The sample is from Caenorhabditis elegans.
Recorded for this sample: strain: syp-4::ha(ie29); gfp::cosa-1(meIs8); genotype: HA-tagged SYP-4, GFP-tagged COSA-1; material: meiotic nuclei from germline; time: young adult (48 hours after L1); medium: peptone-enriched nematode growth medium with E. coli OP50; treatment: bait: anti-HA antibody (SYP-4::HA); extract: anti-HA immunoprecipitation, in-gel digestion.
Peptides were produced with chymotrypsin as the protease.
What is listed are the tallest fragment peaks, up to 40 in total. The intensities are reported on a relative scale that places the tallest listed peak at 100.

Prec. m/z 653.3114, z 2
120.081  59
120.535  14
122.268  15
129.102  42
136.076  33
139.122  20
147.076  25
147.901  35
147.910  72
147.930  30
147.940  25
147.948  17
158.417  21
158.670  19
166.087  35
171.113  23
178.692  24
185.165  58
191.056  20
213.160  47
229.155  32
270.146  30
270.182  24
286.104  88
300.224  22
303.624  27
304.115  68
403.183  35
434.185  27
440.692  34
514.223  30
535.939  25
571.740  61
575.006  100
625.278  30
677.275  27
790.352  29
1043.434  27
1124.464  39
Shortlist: {"SSEVILDAGHMF": "near certain"}
Mass error: +0.9 ppm | Explained intensity: 28% | Cleavages seen: 6 of 11 | Precursor neutral mass: 1304.608 Da | Peptide ends: one end was not made by the enzyme
Fragment matches: b3-H2O 286.104, b3 304.115, imm(F) 120.081, y1 166.087, b4 403.183, y7 790.352, y6 677.275, y3 434.185, a2 147.076